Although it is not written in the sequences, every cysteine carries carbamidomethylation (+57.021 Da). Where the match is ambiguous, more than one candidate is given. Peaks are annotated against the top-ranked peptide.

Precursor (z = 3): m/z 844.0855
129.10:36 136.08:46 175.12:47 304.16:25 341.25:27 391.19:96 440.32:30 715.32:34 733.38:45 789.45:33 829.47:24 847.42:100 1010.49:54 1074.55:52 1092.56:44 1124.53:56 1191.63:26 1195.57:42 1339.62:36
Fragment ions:
- y7, 847.42
- y3, 391.19
- y9, 1124.53
- y8, 1010.49
- b10-H2O, 1074.55
- y1, 175.12
- Imm-Y, 136.08
- y6, 733.38
- b10, 1092.56
- y10, 1195.57
- y12, 1339.62
- b7, 789.45
- b4, 440.32
- b3, 341.25
- b11, 1191.63
- y2, 304.16
Assignment: KVIVEGYTDSVGSANYNQTLSER
How sure: 0.99
Could also be: none close
Matched intensity: 89%
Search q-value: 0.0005

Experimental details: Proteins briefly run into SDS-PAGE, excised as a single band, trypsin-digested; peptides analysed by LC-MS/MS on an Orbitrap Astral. Sample conditions: material: biological traces on historical clothing; extract: SDS-PAGE single band, trypsin digest. The enzyme used for digestion was trypsin. MS instrument: Orbitrap Astral.